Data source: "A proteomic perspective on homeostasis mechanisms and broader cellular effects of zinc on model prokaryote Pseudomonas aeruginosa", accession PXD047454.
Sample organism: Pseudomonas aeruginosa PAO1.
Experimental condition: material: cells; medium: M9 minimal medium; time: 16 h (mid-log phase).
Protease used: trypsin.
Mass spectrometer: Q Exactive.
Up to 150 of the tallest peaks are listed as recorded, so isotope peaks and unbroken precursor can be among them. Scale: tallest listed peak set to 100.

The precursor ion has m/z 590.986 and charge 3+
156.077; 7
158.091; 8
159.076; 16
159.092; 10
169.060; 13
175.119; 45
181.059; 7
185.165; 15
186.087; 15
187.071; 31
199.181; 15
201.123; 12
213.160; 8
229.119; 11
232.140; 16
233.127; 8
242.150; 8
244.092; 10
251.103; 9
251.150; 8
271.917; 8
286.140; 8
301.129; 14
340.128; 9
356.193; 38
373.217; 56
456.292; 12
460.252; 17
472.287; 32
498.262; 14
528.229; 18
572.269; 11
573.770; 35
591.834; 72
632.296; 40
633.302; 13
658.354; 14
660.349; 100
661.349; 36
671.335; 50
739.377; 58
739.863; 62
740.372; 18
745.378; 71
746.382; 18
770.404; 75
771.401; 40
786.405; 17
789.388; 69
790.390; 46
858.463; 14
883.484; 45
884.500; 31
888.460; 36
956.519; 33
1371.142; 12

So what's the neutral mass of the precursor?
1769.936 Da, the result of (m/z minus 1.00728) times 3.

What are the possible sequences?
AAADKDVVIVEGMVPTR [firm, 99%]

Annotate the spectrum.
175.119 y1, 373.217 y3, 472.287 y4, 660.349 y6, 789.388 y7, 888.460 y8, 572.269 b6, 671.335 b7, 770.404 b8, 883.484 b9, 158.091 y1-17, 356.193 y3-17, 159.076 int(AD-28), 185.165 int(VI-28), 187.071 int(AD), 201.123 int(VE-28), 213.160 int(VI), 229.119 int(VE), 286.140 int(VEG), 661.349 y6 iso1, 771.401 b8 iso1, 790.390 y7 iso1
Probable co-eluting peptide: ANQSEVM[Oxidation]HIIGDVEGR (3+), giving 186.087 b2, 232.140 y2, 460.252 y4, 632.296 y6, 745.378 y7, 858.463 y8